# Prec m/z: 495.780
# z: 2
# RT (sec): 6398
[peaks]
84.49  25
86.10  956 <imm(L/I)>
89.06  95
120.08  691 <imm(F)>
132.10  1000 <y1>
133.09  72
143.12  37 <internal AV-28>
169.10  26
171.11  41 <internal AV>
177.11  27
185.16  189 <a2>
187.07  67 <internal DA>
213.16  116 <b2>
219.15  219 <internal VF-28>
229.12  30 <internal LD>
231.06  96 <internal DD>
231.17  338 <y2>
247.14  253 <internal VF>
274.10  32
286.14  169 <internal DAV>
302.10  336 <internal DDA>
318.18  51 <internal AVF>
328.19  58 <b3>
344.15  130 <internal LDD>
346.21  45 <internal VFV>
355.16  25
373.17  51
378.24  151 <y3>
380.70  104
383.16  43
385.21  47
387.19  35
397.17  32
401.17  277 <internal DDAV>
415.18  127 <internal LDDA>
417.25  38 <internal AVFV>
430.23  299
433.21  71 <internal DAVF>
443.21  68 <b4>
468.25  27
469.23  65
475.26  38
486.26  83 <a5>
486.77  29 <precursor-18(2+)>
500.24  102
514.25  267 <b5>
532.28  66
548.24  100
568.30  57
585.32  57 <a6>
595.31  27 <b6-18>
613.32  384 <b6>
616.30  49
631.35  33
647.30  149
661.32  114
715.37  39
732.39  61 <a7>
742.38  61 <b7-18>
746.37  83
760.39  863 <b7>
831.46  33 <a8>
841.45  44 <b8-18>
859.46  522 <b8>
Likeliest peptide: VLDDAVFVL (prob. 0.99)
PTMs: none
Molecular formula: C47H75N9O14
Monoisotopic mass: 989.5433 Da
Share of listed intensity explained: 81%
Backbone bonds with an ion: 7 of 8
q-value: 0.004
Protein's organism: Homo sapiens
Precursor neutral mass: 989.545 Da
Order taken from the database: V1-L2

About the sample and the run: Sample origin: Homo sapiens. Conditions of this sample: run type: fraction series; strain: SK-N-MC expressing HLA-A*02:01; material: cells; health: Ewing sarcoma; treatment: interferon gamma; dose: 100 IU/mL; time: 24 h; extract: HLA class I peptides (bb7.2 immunoprecipitation); fraction: 5. Take into account that no protease digestion was applied to these peptides. Instrument used: Orbitrap Fusion. Fragmentation used: HCD.